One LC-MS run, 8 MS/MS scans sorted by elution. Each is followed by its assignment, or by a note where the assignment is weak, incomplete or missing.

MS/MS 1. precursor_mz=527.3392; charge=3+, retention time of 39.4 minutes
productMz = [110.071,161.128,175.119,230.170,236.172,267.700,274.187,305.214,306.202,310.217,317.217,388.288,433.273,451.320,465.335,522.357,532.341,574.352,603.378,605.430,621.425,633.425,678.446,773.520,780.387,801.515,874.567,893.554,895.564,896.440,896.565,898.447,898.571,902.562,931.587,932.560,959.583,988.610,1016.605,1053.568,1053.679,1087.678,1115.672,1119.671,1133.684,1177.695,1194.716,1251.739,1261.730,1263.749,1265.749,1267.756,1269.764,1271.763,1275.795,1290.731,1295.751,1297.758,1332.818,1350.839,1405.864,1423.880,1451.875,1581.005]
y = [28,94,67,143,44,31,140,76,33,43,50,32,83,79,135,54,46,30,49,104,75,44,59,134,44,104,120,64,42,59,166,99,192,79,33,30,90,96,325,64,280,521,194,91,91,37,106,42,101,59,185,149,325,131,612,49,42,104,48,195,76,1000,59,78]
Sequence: AK[TMTpro]PVTTNLK[TMTpro] (0.45)
Explained peaks:
305.214	intact tag
451.320	y1
678.446	y3
773.520	a5
801.515	b5
874.567	a6
902.562	b6
988.610	a7
1016.605	b7

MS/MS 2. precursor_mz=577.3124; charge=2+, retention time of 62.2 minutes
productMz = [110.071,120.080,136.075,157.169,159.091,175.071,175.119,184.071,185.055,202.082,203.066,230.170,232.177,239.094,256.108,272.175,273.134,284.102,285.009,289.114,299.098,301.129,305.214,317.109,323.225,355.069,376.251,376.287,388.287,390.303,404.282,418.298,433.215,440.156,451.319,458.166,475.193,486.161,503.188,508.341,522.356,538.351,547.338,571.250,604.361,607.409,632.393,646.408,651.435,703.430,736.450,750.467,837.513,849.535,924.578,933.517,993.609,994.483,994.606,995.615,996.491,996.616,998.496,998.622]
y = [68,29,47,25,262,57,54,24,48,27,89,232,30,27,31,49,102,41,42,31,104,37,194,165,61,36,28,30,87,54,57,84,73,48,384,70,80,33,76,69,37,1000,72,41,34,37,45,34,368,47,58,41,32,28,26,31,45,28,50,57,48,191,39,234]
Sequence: DSNWISK[TMTpro] (0.98)
Modified residues: a TMTpro tag on K7 | Intensity explained: 55% | Bonds covered: 5 of 6
Explained peaks:
159.091	imm. W
175.071	a2
184.071	SN-H2O internal
185.055	b2-H2O
202.082	SN internal
203.066	b2
273.134	NW-CO internal
289.114	a3
299.098	b3-H2O
301.129	NW internal
305.214	intact tag
317.109	b3
451.319	y1
475.193	a4
486.161	b4-NH3
503.188	b4
538.351	y2
651.435	y3
837.513	y4

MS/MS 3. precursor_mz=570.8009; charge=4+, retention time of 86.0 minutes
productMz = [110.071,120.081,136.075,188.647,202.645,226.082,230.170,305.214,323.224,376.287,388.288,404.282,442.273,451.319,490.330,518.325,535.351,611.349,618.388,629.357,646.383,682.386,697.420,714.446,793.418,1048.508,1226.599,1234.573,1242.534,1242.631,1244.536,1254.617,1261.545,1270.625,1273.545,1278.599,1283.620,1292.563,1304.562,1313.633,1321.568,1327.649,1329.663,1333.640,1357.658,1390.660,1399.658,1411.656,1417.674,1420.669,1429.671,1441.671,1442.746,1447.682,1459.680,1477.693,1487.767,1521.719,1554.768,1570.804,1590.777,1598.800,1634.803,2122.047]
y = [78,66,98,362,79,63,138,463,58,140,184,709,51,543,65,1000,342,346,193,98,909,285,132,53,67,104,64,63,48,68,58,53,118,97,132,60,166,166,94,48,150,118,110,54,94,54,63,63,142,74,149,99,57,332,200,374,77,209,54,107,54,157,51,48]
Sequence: [TMTpro]-VNQIGSVTESLQAC[Carbamidomethyl]K[TMTpro] + a calcium ion in place of two protons (+37.947 Da) (site open) (0.60); alternatively [TMTpro]-VNQIGSVTESIQAC[Carbamidomethyl]K[TMTpro] with a calcium ion in place of two protons (+37.947 Da) (unlocalised) (0.30)
Leucine and isoleucine cannot be told apart here.
Explained peaks, assuming the first:
305.214	intact tag
376.287	a1
404.282	b1
451.319	y1
490.330	a2
518.325	b2
611.349	y2
618.388	a3
629.357	b3-NH3
646.383	b3
682.386	y3
793.418	y4-NH3
1242.631	a9
1270.625	b9
1278.599	y8
1329.663	a10
1357.658	b10
1447.682	y10-NH3
1521.719	y11
1570.804	a12
1598.800	b12
1634.803	y12

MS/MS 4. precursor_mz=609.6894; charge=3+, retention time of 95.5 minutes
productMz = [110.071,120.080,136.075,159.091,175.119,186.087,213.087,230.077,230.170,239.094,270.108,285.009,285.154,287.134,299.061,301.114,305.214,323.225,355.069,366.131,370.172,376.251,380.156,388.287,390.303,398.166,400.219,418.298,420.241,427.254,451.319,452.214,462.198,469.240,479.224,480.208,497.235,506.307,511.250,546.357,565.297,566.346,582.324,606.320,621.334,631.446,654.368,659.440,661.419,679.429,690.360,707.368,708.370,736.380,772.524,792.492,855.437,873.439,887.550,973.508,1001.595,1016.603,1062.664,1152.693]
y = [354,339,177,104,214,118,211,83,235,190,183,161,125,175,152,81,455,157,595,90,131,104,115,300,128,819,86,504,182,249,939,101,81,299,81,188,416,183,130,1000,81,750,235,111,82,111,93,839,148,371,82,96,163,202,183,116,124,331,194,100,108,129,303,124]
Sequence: [TMTpro]-IQLIN[Deamidated]NM[Oxidation]LDK[TMTpro] (0.95)
Modified residues: a TMTpro tag on the N-terminus, deamidation on N5, oxidation on M7 and a TMTpro tag on K10 | Intensity explained: 37% | Bonds covered: 9 of 9
Explained peaks:
305.214	intact tag
390.303	a1
418.298	b1
451.319	y1
546.357	b2
566.346	y2
631.446	a3
659.440	b3
661.419	y3-H2O
679.429	y3
772.524	b4
887.550	b5
1001.595	b6

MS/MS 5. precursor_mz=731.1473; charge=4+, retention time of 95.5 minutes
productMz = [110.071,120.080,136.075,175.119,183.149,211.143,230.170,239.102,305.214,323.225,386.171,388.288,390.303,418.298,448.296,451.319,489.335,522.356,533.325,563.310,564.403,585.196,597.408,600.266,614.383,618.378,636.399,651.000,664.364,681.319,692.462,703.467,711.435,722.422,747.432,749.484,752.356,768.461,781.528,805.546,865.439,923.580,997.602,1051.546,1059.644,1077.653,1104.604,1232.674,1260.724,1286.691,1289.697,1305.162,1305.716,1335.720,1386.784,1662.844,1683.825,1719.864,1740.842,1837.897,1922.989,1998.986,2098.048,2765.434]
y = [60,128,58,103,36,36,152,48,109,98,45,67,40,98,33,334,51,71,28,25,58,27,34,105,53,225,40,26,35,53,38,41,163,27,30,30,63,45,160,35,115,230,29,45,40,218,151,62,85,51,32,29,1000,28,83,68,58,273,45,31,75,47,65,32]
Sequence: [TMTpro]-K[TMTpro]GEPGPPDC[Carbamidomethyl]DGPLFLPYK[TMTpro], carrying a sodium ion in place of a proton (+21.982 Da) at an undetermined site (0.90)
Explained peaks:
120.080	imm. F
136.075	imm. Y
305.214	intact tag
451.319	y1
614.383	y2
711.435	y3
923.580	b3
1059.644	b5-H2O
1077.653	b5
1386.784	b8
1683.825	b10
1740.842	b11
1837.897	b12
1998.986	y15
2098.048	b14

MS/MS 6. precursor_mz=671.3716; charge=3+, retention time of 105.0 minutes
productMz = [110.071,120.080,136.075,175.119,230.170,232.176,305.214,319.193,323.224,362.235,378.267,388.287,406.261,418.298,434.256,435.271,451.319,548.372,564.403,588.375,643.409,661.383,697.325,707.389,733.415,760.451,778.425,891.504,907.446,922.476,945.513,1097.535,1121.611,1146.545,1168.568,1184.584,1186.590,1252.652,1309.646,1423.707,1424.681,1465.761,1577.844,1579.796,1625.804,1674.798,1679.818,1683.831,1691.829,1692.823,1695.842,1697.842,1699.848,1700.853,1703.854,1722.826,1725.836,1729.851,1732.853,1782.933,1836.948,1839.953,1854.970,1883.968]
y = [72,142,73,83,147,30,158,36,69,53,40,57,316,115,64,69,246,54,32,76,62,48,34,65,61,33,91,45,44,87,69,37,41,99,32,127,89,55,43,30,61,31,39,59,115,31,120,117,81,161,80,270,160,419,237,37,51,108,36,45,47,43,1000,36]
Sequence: [TMTpro]-ELNVMFIETSAK[TMTpro] with a sodium ion in place of a proton (+21.982 Da); the site is not settled (0.65)
Explained peaks:
120.080	imm. F
305.214	intact tag
406.261	a1
434.256	b1
451.319	y1
661.383	b3
760.451	b4
1121.611	y7
1252.652	y8
1465.761	y10

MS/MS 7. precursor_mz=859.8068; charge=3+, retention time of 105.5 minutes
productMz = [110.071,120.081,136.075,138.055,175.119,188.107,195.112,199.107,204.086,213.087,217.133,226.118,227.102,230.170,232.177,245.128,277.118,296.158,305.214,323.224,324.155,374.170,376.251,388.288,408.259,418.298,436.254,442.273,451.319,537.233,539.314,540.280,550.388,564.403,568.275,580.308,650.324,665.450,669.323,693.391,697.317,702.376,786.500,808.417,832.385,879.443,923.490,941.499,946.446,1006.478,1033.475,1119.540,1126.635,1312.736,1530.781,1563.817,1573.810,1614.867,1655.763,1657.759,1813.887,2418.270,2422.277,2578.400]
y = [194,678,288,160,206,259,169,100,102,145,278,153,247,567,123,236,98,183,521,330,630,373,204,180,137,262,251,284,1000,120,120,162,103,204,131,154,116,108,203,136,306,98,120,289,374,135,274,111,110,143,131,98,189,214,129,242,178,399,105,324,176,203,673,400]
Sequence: [TMTpro]-MSGIDATTALSVGAPDVTLK[TMTpro] with a sodium ion in place of a proton (+21.982 Da); the site is not settled (0.90)
Explained peaks:
305.214	intact tag
408.259	a1
436.254	b1
451.319	y1
564.403	y2
580.308	b3
665.450	y3
693.391	b4
808.417	b5
1126.635	y8
1312.736	y10
1813.887	b16

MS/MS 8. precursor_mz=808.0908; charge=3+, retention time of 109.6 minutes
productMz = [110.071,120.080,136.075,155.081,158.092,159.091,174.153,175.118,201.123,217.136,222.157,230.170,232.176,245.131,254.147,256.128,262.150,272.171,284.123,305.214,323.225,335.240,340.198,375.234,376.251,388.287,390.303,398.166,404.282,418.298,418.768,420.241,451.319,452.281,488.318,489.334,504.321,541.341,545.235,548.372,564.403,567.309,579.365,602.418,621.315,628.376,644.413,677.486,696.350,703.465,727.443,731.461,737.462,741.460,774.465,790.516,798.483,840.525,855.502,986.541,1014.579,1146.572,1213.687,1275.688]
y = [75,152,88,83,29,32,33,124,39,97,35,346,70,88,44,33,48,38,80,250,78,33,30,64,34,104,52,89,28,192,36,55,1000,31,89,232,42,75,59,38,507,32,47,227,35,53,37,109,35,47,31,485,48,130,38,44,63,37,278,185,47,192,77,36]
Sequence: [TMTpro]-LALEPGENFC[Carbamidomethyl]MGGPGVILSR at M+1 (0.99)
Modified residues: a TMTpro tag on the N-terminus and carbamidomethylation on C10 | Intensity explained: 46% | Bonds covered: 15 of 19
Explained peaks:
120.080	imm. F
158.092	y1-NH3
175.118	y1
262.150	y2
284.123	EPG internal
305.214	intact tag
375.234	y3
390.303	a1
398.166	PGEN internal
418.298	b1
488.318	y4
489.334	b2
545.235	PGENF internal
602.418	b3
644.413	y6
703.465	a4
731.461	b4
741.460	y7
798.483	y8
855.502	y9
986.541	y10
1014.579	b7
1146.572	y11
1275.688	b9

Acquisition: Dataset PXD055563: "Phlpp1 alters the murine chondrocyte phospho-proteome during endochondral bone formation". Species sampled: Mus musculus. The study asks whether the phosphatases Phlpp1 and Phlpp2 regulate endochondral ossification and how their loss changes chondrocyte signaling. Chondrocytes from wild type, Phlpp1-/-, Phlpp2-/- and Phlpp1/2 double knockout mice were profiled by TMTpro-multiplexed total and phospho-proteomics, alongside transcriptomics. Recorded for this sample: material: chondrocytes; extract: total protein (unenriched); fraction: 09. Protein cleavage by trypsin. Measurements were performed with Orbitrap Fusion Lumos as the instrument.